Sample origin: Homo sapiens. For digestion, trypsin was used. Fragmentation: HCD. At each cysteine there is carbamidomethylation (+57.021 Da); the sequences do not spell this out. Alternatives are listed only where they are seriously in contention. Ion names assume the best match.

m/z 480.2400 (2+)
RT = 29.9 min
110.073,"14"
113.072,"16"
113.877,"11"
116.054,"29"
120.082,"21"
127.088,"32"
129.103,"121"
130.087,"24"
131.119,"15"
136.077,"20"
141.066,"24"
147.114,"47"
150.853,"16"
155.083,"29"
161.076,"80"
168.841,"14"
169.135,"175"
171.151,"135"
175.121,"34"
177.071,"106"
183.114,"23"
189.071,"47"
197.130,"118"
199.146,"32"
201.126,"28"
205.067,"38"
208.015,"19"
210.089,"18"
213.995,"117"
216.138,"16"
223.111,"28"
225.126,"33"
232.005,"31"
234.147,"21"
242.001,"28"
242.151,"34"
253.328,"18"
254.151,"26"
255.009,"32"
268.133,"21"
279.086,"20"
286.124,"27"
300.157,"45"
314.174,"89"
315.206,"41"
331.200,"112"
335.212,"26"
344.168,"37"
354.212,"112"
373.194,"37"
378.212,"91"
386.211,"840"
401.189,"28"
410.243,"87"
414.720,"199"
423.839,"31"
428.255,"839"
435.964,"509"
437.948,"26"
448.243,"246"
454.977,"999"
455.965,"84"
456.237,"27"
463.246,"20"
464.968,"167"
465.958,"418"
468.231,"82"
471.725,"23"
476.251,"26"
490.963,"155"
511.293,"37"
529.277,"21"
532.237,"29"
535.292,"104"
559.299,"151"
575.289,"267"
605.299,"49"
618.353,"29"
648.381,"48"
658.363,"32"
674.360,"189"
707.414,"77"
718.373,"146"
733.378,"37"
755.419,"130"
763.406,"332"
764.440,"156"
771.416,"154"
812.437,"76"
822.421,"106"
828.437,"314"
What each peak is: {"y1 +K": 147.11, "y2 +S": 234.15, "y3 +P": 331.20, "y4 +P": 428.26, "y5 +M[+15.9949]": 575.29, "y6 +V": 674.36, "y7 +P": 771.42, "y7 2+": 386.21, "y8 +G": 828.44, "y8 2+": 414.72, "b2 +MG": 189.07, "b3 +P": 286.12, "y1-H2O": 129.10, "y1-NH3": 130.09, "y2-H2O": 216.14, "y3-NH3": 314.17, "y4-H2O": 410.24, "y5-CH4SO": 511.29, "y7-CH4SO": 707.41, "y7-CH4SO 2+": 354.21, "y8-CH4SO": 764.44, "b5-CH4SO": 468.23, "a2": 161.08, "precursor-CH4SO 2+": 448.24, "precursor-NH3 2+": 471.73, "int GPV": 254.15, "int PVM[+15.9949]": 344.17, "int GPVM[+15.9949]": 401.19}
Proposed sequence: MGPVM[+15.9949]PPSK (0.99)
PTMs: oxidation on M5; Elemental formula: C41H70N10O12S2; Theoretical neutral mass: 958.4616 Da; Mass error: +4.0 ppm; Bonds covered: 8 of 8; Source protein: Forkhead box protein N3 (FOXN3, O00409); Location: 1-9; Organism: Homo sapiens; Observed mass: 958.465 Da